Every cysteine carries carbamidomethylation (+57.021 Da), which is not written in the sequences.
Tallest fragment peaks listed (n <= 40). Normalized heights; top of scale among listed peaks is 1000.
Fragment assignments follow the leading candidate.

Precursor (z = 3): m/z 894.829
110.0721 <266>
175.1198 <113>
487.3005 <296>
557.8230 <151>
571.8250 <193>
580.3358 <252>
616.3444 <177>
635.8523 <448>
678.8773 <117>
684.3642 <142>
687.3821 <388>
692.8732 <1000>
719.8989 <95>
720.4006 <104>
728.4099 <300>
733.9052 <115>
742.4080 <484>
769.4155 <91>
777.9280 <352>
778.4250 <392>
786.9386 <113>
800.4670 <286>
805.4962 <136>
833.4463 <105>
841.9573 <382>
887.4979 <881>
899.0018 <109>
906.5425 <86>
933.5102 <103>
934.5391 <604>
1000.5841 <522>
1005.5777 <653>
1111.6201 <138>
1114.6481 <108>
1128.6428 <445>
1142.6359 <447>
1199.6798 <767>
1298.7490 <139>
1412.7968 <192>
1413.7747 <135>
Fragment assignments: 175.1198 (y1 +R), 487.3005 (y4 +AQL), 616.3444 (y5 +E), 687.3821 (y6 +A), 800.4670 (y7 +L), 887.4979 (y8 +S), 1000.5841 (y9 +L), 1128.6428 (y10 +Q), 1199.6798 (y11 +A), 1298.7490 (y12 +V), 1412.7968 (y13 +N), 805.4962 (b7), 934.5391 (b8 +E), 1005.5777 (b9 +A), 1142.6359 (b10 +H), 571.8250 (b10++), 635.8523 (b11++ +Q), 692.8732 (b12++ +N), 742.4080 (b13++ +V), 777.9280 (b14++ +A), 841.9573 (b15++ +Q), 1111.6201 (y10-NH3), 684.3642 (b12-NH3++), 769.4155 (b14-NH3++), 833.4463 (b15-NH3++), 933.5102 (b17-NH3++), 906.5425 (a8), 1114.6481 (a10), 110.0721 (Imm-H), 778.4250 (b14++ M+1)
Candidate: (-17.03)-QLTPRILEAHQNVAQLSLAEAQLR
Confidence in the match: confident
Modified residues: cyclisation to pyroglutamate on the N-terminus; Elemental formula: C117H196N36O36; Cleavages seen: 15 of 23; Protein: Fermitin family homolog 3 (FERMT3, Q86UX7); Residues: 519-542

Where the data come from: Sample organism: Homo sapiens. Digested with trypsin. Tandem mass spectra were obtained by HCD.